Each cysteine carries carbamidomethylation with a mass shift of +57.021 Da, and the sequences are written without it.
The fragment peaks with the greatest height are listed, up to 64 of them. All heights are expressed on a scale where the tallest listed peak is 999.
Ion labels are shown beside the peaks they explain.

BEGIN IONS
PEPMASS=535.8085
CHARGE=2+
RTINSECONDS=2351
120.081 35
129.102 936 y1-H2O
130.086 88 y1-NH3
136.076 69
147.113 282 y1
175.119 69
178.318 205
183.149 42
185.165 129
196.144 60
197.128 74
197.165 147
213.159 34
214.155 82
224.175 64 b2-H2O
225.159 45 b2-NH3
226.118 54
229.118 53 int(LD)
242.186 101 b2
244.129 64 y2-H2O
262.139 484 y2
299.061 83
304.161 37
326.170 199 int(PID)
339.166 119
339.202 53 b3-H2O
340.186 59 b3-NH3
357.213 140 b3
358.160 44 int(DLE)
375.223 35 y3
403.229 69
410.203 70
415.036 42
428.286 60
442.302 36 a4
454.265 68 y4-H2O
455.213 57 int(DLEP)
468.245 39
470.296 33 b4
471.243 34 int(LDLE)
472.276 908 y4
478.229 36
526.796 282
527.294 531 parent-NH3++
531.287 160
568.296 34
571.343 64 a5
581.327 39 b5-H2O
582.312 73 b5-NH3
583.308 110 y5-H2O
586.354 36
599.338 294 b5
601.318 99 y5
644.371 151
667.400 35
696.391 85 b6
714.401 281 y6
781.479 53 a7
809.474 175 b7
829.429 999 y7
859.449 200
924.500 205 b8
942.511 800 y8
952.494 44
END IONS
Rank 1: KLDLEPIDK
Reliability: 0.99
Modifications: none | Elemental formula: C48H83N11O16 | Precursor mass error: +0.5 ppm | Cleavages seen: 8 of 8 | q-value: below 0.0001 | Order taken from the database: none

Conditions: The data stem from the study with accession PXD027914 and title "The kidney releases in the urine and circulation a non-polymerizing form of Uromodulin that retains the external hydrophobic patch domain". Sample details: organism: Homo sapiens; method: Orbitrap Fusion Lumos, trypsin digest, EThcD. The protease used was trypsin. For these spectra the fragmentation method was HCD.